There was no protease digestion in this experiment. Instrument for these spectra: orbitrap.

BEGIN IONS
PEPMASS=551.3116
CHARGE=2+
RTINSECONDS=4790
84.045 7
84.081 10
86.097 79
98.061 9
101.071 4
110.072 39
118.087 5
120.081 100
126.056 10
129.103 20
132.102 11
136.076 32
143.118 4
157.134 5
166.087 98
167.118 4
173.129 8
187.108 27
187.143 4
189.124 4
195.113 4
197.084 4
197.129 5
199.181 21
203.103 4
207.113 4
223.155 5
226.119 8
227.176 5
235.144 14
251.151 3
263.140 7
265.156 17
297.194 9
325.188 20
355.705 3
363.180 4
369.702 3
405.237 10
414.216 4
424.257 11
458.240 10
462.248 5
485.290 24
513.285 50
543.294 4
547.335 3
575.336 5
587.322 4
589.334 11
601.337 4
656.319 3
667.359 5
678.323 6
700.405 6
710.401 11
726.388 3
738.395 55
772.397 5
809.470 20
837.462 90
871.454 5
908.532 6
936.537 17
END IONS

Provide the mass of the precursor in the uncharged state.
Mass (neutral) 1100.609 Da, computed as (m/z − 1.00728) × 2.

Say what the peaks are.
166.09 → y1
265.16 → y2
589.33 → y6
263.14 → b2
513.29 → b4
667.36 → b6
738.40 → b7
369.70 → b7^2+
837.46 → b8
936.54 → b9
235.14 → a2
485.29 → a4
710.40 → a7
809.47 → a8
223.16 → LH-CO internal
226.12 → PGA internal
251.15 → LH internal
325.19 → PGAV internal
363.18 → HPGA internal
414.22 → YLH internal
424.26 → PGAVV internal
86.10 → immonium L/I
110.07 → immonium H
120.08 → immonium F
136.08 → immonium Y

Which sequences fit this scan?
VYLHPGAVVF
Reliability: very strong

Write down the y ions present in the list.
y1, y2 and y6.

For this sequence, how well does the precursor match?
Expected m/z 551.3082; deviation +6.1 ppm.

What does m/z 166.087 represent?
m/z 166.087, ion y1, the last residue (F), charge 1+.